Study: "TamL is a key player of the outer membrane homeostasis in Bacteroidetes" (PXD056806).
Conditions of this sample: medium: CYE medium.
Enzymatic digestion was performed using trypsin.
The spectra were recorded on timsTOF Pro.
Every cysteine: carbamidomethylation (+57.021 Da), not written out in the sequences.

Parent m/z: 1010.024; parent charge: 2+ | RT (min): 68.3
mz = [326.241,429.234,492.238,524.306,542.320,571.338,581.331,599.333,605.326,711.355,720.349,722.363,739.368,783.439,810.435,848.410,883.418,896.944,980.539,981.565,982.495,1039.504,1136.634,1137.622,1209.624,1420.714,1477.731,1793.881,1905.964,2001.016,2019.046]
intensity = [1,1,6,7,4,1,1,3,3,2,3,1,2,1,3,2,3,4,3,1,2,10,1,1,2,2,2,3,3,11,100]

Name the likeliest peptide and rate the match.
LLVSEGPNGLGVYDINSGSK, 99%

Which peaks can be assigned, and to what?
326.241: b3; 429.234: int LVSE; 492.238: y5; 524.306: b5-H2O; 542.320: b5; 581.331: b6-H2O; 599.333: b6; 605.326: y6; 720.349: y7; 739.368: y15^2; 810.435: b8; 883.418: y8; 896.944: y18^2; 980.539: b10; 982.495: y9; 1039.504: y10; 1136.634: b12; 1209.624: y12; 1420.714: y14; 1477.731: y15; 1905.964: y19; 2019.046: prec

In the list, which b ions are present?
b3, b5, b6, b8, b10 and b12.